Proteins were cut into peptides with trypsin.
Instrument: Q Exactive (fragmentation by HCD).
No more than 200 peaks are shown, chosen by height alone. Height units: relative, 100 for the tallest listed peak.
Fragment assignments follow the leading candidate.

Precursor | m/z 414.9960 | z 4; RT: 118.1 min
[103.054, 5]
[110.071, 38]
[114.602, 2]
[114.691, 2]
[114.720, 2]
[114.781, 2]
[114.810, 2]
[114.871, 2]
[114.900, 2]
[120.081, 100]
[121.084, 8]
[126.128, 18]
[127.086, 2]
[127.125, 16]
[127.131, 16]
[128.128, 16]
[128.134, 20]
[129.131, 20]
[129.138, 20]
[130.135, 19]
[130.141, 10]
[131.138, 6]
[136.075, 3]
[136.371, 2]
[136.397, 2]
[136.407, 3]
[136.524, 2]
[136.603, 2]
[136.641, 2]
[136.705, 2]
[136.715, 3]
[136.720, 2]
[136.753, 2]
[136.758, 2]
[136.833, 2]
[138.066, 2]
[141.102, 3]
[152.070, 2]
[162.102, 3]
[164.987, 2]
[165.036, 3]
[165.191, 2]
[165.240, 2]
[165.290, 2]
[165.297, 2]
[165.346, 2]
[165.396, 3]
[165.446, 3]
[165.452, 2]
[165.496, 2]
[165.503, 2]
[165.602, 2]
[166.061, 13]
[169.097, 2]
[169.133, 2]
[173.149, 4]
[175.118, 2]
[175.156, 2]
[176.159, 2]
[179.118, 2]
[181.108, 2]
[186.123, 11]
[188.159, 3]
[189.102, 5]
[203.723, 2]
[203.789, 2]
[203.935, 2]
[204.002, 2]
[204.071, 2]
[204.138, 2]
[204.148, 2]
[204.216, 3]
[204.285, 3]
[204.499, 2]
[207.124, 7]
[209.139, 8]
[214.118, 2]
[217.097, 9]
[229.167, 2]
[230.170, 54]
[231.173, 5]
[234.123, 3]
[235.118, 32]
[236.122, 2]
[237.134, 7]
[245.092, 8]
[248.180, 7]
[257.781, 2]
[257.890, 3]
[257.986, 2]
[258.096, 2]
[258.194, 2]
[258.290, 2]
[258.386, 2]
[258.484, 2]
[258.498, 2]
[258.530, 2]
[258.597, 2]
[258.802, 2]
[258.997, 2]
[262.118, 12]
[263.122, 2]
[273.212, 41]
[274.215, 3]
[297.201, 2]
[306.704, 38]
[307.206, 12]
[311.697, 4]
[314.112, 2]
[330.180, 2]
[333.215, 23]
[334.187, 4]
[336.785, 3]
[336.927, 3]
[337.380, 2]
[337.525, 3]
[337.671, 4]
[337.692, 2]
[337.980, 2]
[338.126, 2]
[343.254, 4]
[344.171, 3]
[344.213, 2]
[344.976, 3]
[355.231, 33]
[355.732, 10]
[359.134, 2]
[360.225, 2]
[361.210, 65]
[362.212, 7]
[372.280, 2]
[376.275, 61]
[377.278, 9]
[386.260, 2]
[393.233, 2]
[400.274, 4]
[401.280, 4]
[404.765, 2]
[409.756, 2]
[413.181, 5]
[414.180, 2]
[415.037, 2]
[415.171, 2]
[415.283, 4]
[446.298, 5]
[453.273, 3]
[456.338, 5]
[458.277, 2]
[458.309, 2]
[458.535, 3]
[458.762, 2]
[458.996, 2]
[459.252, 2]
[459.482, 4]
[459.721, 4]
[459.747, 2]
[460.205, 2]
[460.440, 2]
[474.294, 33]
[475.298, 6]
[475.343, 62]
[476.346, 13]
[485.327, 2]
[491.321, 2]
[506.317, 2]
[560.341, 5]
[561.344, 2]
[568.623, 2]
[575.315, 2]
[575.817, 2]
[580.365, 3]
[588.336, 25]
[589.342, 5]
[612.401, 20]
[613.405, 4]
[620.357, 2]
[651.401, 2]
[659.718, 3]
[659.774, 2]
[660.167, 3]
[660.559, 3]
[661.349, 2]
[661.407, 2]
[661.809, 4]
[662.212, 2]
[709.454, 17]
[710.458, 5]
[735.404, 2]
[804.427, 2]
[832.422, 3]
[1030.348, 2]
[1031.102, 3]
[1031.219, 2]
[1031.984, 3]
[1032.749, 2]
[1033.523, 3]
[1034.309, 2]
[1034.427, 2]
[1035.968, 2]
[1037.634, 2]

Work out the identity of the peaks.
376.275 -> y1 +K[TMT6plex]; 475.343 -> y2 +V; 612.401 -> y3 +H; 306.704 -> y3^2; 709.454 -> y4 +P; 355.231 -> y4^2; 404.765 -> y5^2 +V; 361.210 -> b1 +[TMT6plex]-M; 474.294 -> b2 +L; 588.336 -> b3 +N; 735.404 -> b4 +F; 453.273 -> y6-NH3^2; 832.422 -> b5-NH3; 333.215 -> a1; 446.298 -> a2; 560.341 -> a3; 186.123 -> NV-CO internal; 207.124 -> PH-CO internal; 209.139 -> HV-CO internal; 214.118 -> NV internal; 234.123 -> NF-CO internal; 235.118 -> PH internal; 237.134 -> HV internal; 262.118 -> NF internal; 334.187 -> VPH internal; 110.071 -> immonium H; 120.081 -> immonium F; 230.170 -> tag ion; 126.128 -> reporter ion; 127.125 -> reporter ion; 127.131 -> reporter ion; 128.128 -> reporter ion; 128.134 -> reporter ion; 129.131 -> reporter ion; 129.138 -> reporter ion; 130.135 -> reporter ion; 130.141 -> reporter ion; 131.138 -> reporter ion; 121.084 -> immonium F+i; 231.173 -> tag ion+i; 236.122 -> PH internal+i; 263.122 -> NF internal+i; 307.206 -> y3^2+i; 355.732 -> y4^2+i; 362.212 -> b1+i; 377.278 -> y1+i; 475.298 -> b2+i; 476.346 -> y2+i; 561.344 -> a3+i; 589.342 -> b3+i; 613.405 -> y3+i; 710.458 -> y4+i

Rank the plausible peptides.
1) [TMT6plex]-MLNFNVPHVK[TMT6plex]	almost certain, 99%

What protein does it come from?
Sec1 family domain-containing protein 1 (Scfd1, Q8BRF7), residues 23 to 32.

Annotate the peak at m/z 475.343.
You are looking at y2 at m/z 475.343, which corresponds to the last 2 residues (VK), charge 1+.

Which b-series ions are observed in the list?
b1, b2, b3 and b4.